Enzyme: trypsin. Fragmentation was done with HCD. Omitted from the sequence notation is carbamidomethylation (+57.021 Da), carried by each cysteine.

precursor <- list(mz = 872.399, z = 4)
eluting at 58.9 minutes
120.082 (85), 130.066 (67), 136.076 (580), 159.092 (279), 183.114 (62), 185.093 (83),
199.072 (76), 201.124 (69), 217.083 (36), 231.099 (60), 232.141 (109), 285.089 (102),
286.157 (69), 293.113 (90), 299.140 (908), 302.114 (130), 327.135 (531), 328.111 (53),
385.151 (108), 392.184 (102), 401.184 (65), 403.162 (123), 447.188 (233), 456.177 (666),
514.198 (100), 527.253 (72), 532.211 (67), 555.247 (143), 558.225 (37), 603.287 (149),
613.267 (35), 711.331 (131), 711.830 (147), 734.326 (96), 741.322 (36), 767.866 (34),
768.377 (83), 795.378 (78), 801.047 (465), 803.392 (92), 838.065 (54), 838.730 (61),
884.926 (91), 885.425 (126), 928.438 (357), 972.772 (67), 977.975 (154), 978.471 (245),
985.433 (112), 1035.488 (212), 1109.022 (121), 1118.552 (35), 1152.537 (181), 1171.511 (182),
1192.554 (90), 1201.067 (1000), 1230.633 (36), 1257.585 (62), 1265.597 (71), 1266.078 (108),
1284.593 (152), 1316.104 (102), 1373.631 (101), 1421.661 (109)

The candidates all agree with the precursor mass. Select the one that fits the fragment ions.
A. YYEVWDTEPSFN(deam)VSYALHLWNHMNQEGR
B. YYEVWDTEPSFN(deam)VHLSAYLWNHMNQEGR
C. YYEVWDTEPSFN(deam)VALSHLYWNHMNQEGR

A; YYEVWDTEPSFN(deam)VSYALHLWNHMNQEGR.

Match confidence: 0.99
Peak assignments: 232.141 y2+; 603.287 y5+; 734.326 y6+; 985.433 y8+; 1171.511 y9+; 1284.593 y10+; 1421.661 y11+; 711.331 y11++; 767.866 y12++; 803.392 y13++; 884.926 y14++; 928.438 y15++; 977.975 y16++; 1035.488 y17++; 1109.022 y18++; 1152.537 y19++; 1201.067 y20++; 801.047 y20+++; 1265.597 y21++; 1316.104 y22++; 1373.631 y23++; 327.135 b2+; 456.177 b3+; 555.247 b4+; 741.322 b5+; 1192.554 y20-NH3++; 299.140 a2+; 527.253 a4+; 185.093 int(PS); 199.072 int(DT-H2O); 217.083 int(DT); 231.099 int(TE); 286.157 int(VW); 293.113 int(YE); 302.114 int(WD); 385.151 int(WDT-H2O); 392.184 int(YEV); 401.184 int(VWD); 403.162 int(WDT); 447.188 int(PSFN(deam)); 120.082 F immonium; 136.076 Y immonium; 159.092 W immonium; 711.830 y11++ isotope; 885.425 y14++ isotope; 978.471 y16++ isotope